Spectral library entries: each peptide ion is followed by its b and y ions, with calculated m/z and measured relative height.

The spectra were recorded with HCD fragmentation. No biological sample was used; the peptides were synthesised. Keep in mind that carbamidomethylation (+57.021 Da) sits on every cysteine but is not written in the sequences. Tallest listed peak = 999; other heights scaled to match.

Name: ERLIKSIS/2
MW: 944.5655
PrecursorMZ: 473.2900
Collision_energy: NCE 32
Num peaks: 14
106.050 60 y1
219.134 120 y2
286.151 90 b2
306.166 20 y3
320.711 20 b5^2+
364.227 440 b6^2+
399.235 120 b3
408.769 90 y7^2+
420.769 340 b7^2+
434.261 90 y4
512.319 430 b4
640.414 999 b5
727.446 420 b6
840.530 30 b7

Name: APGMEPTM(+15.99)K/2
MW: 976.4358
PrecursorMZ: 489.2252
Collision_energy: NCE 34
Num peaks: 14
147.113 80 y1
169.097 170 b2
226.119 120 b3
294.148 100 y2
357.159 30 b4
395.196 50 y3
405.180 30 y7^2+
453.707 999 y8^2+
486.202 40 b5
492.249 539 y4
621.291 100 y5
752.332 130 y6
809.353 559 y7
906.406 50 y8

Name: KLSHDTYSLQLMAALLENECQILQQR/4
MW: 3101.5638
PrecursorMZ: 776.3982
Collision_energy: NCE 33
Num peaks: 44
175.119 210 y1
272.664 10 y4^2+
303.178 360 y2
423.211 20 b7^2+
431.236 599 y3
466.277 30 b4
466.727 80 b8^2+
473.250 40 y7^2+
496.922 10 b13^3+
523.269 120 b9^2+
544.320 999 y4
581.304 60 b5
587.299 539 b10^2+
594.793 10 y9^2+
643.841 519 b11^2+
657.404 500 y5
682.352 40 b6
709.361 200 b12^2+
715.856 20 y11^2+
744.879 380 b13^2+
772.398 50 y12^2+
780.398 400 b14^2+
785.463 370 y6
836.940 150 b15^2+
845.415 80 b7
893.482 50 b16^2+
932.447 100 b8
945.493 390 y7
958.003 30 b17^2+
1015.025 10 b18^2+
1045.531 140 b9
1074.536 110 y8
1079.546 20 b19^2+
1159.561 20 b20^2+
1173.590 120 b10
1188.579 150 y9
1286.674 70 b11
1317.622 100 y10
1417.714 40 b12
1430.706 40 y11
1488.752 20 b13
1543.790 10 y12
1559.789 30 b14
1672.873 10 b15

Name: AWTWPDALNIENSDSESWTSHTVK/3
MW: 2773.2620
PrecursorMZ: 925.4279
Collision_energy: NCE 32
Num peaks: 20
147.113 180 y1
258.124 829 b2
347.229 160 y3
359.171 639 b3
484.288 160 y4
571.320 250 y5
672.367 270 y6
858.447 140 y7
917.416 100 y16^2+
945.479 240 y8
1009.477 100 y18^2+
1074.521 170 y9
1115.517 999 y20^2+
1161.553 220 y10
1208.556 180 y21^2+
1276.580 150 y11
1363.612 290 y12
1477.655 330 y13
1606.698 370 y14
1833.825 120 y16

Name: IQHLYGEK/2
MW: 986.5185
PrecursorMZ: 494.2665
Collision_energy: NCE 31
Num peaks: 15
147.113 210 y1
242.150 240 b2
276.155 40 y2
333.177 170 y3
373.695 370 y6^2+
379.209 220 b3
437.725 80 y7^2+
492.293 60 b4
496.240 579 y4
609.324 370 y5
655.356 40 b5
712.378 20 b6
746.383 999 y6
841.420 30 b7
874.442 120 y7

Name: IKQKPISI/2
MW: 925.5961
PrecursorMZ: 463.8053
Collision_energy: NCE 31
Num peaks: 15
132.102 310 y1
219.134 749 y2
242.186 350 b2
354.742 50 b6^2+
370.245 210 b3
398.258 100 b7^2+
407.263 999 y7^2+
429.271 939 y4
498.340 140 b4
557.366 370 y5
595.393 200 b5
685.424 689 y6
708.477 270 b6
795.509 150 b7
813.519 460 y7

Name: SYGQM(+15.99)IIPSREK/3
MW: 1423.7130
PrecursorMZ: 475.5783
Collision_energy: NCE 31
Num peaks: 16
147.113 20 y1
251.103 70 b2
308.674 80 y5^2+
432.257 10 y3
436.183 20 b4
495.276 60 y8^2+
519.289 30 y4
559.305 40 y9^2+
583.218 100 b5
587.816 180 y10^2+
616.341 999 y5
669.348 20 y11^2+
696.302 40 b6
729.425 150 y6
842.509 70 y7
989.545 30 y8

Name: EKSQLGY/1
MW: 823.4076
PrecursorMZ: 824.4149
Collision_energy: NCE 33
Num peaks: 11
182.081 519 y1
239.103 672 y2
258.145 922 b2
345.177 557 b3
352.187 864 y3
473.235 941 b4
480.245 173 y4
567.277 250 y5
586.320 999 b5
643.341 307 b6
695.372 250 y6

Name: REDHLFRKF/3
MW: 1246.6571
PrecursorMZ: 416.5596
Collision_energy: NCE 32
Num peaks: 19
166.086 60 y1
269.622 360 b4^2+
286.151 70 b2
294.181 70 y2
299.179 10 y4^2+
326.164 40 b5^2+
355.721 100 y5^2+
399.698 10 b6^2+
401.178 999 b3
424.250 110 y6^2+
450.282 200 y3
477.749 40 b7^2+
481.764 10 y7^2+
538.237 699 b4
541.796 70 b8^2+
597.351 809 y4
651.321 20 b5
710.435 360 y5
798.389 10 b6

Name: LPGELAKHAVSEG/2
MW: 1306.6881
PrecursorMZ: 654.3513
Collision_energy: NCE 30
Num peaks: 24
205.082 40 y2
211.144 80 b2
268.166 20 b3
292.114 150 y3
391.182 30 y4
397.208 100 b4
459.264 60 b9^2+
508.798 250 b10^2+
510.292 40 b5
549.283 90 y11^2+
552.314 130 b11^2+
581.329 40 b6
597.809 999 y12^2+
599.278 70 y6
616.835 200 b12^2+
709.424 30 b7
727.373 30 y7
798.410 120 y8
911.495 110 y9
917.520 40 b9
1016.589 100 b10
1040.537 40 y10
1097.559 140 y11
1194.611 50 y12